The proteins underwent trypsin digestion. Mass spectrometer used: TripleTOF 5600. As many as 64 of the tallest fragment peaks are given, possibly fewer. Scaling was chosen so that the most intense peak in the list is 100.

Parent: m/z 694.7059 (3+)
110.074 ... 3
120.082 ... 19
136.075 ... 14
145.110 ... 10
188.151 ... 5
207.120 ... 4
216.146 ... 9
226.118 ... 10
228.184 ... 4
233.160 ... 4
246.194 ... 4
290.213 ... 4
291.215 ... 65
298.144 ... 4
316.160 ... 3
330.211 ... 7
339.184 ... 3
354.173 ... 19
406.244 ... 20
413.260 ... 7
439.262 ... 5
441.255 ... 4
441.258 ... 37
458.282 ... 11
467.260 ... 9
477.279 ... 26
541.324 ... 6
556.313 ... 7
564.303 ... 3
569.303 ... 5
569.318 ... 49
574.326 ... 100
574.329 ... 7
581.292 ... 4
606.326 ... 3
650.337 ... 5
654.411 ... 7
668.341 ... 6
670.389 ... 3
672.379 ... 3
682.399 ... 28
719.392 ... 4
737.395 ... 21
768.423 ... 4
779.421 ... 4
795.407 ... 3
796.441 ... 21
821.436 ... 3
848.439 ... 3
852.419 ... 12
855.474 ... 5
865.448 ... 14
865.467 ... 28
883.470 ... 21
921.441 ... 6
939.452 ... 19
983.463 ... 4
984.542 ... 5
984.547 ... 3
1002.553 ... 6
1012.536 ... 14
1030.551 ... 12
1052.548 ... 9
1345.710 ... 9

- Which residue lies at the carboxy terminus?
  Lysine, written K.

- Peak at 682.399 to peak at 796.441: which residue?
  Measured gap 114.042 versus residue mass 114.043: a match to asparagine (N).

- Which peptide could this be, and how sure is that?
  [iTRAQ4plex]-APQQLNSFLSDYPADK[iTRAQ4plex] (confidence 99%)

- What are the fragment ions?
  120.082 immonium F, 136.075 immonium Y, 145.110 whole tag, 188.151 a1, 216.146 b1, 226.118 int(PQ), 291.215 y1, 406.244 y2, 413.260 a3, 441.258 b3, 467.260 int(PQQL), 477.279 y3, 541.324 a4, 556.313 y4-H2O, 569.318 b4, 574.329 y4, 668.341 int(PQQLNS), 682.399 b5, 719.392 y5-H2O, 737.395 y5, 779.421 b6-NH3, 796.441 b6, 852.419 y6, 865.467 b7-H2O, 883.470 b7, 921.441 y7-H2O, 939.452 y7, 1002.553 a8, 1012.536 b8-H2O, 1030.551 b8, 1052.548 y8, 1345.710 b11